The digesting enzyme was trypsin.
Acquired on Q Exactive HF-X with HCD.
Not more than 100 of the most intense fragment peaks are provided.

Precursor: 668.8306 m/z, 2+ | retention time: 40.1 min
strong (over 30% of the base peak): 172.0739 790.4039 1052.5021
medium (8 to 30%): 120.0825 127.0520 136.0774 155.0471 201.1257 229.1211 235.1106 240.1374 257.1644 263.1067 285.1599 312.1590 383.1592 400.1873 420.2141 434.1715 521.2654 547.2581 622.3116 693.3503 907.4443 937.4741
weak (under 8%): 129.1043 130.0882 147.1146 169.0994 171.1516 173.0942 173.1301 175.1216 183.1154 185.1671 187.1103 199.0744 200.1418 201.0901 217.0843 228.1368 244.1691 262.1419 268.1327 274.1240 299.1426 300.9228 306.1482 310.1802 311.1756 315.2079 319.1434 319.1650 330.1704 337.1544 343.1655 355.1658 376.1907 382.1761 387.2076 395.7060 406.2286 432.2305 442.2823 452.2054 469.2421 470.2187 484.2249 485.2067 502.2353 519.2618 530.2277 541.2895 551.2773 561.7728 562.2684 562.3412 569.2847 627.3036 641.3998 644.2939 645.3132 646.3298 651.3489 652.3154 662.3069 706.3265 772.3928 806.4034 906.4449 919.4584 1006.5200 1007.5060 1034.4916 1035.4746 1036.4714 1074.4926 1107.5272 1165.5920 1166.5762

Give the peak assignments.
[(147.1146, "y1+"), (262.1419, "y2+"), (319.1650, "y3+"), (420.2141, "y4+"), (521.2654, "y5+"), (622.3116, "y6+"), (693.3503, "y7+"), (790.4039, "y8+"), (395.7060, "y8++"), (937.4741, "y9+"), (469.2421, "y9++"), (1052.5021, "y10+"), (1165.5920, "y11+"), (172.0739, "b2+"), (285.1599, "b3+"), (400.1873, "b4+"), (547.2581, "b5+"), (129.1043, "y1-H2O+"), (130.0882, "y1-NH3+"), (772.3928, "y8-H2O+"), (919.4584, "y9-H2O+"), (1034.4916, "y10-H2O+"), (1035.4746, "y10-NH3+"), (155.0471, "b2-NH3+"), (268.1327, "b3-NH3+"), (382.1761, "b4-H2O+"), (383.1592, "b4-NH3+"), (530.2277, "b5-NH3+"), (257.1644, "a3+"), (519.2618, "a5+"), (169.0994, "internal-PA"), (173.0942, "internal-AT"), (200.1418, "internal-NI-CO"), (201.1257, "internal-ID-CO"), (228.1368, "internal-NI"), (229.1211, "internal-ID"), (235.1106, "internal-DF-CO"), (263.1067, "internal-DF"), (343.1655, "internal-NID"), (376.1907, "internal-IDF"), (120.0825, "imm F"), (1036.4714, "y10-NH3+ M+1")]

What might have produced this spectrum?
GNIDFPATTTGDK
Estimated probability: 0.99